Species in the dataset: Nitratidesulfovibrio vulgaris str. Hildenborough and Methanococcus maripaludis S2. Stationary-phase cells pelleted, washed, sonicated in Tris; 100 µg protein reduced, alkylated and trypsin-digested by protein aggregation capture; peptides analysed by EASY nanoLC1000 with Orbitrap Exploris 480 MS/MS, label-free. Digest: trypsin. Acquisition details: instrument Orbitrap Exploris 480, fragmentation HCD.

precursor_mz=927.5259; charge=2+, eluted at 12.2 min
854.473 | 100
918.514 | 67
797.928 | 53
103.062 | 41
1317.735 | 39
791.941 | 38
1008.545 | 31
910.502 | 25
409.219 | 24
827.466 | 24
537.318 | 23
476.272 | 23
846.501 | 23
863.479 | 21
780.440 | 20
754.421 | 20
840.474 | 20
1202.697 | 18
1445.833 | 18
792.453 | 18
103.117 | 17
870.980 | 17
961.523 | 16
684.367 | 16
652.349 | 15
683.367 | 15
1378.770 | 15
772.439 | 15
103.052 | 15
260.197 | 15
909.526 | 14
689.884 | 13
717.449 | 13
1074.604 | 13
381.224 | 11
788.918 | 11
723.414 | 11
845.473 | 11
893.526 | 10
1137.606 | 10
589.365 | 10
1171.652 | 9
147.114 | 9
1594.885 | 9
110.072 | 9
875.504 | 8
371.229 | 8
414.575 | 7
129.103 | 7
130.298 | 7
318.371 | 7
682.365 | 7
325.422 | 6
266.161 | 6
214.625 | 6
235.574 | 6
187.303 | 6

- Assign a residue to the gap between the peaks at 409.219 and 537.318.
  Measured gap 128.099 versus residue mass 128.095: a match to lysine (K).

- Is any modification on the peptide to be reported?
  No.

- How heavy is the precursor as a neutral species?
  1853.037 Da, which is the difference m/z − 1.00728 multiplied by 2.

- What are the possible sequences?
  ISAHKDKLDEKISEIK (0.99)

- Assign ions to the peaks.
  * 147.114 = y1
* 260.197 = y2
* 476.272 = y4
* 589.365 = y5
* 717.449 = y6
* 846.501 = y7
* 961.523 = y8
* 1074.604 = y9
* 1202.697 = y10
* 1317.735 = y11
* 1445.833 = y12
* 723.414 = y12²⁺
* 791.941 = y13²⁺
* 827.466 = y14²⁺
* 870.980 = y15²⁺
* 409.219 = b4
* 537.318 = b5
* 652.349 = b6
* 780.440 = b7
* 893.526 = b8
* 1008.545 = b9
* 1137.606 = b10
* 1378.770 = b12
* 689.884 = b12²⁺
* 797.928 = b14²⁺
* 854.473 = b15²⁺
* 129.103 = y1-H2O
* 371.229 = y3-H2O
* 875.504 = b8-H2O
* 788.918 = b14-H2O²⁺
* 845.473 = b15-H2O²⁺
* 381.224 = a4
* 918.514 = precursor-H2O²⁺
* 266.161 = int HK
* 110.072 = Imm-H

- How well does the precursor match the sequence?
  The m/z should be 927.5202 in theory, so the error is +6.2 ppm.

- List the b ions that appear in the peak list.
  b4, b5, b6, b7, b8, b9, b10, b12, b14 and b15.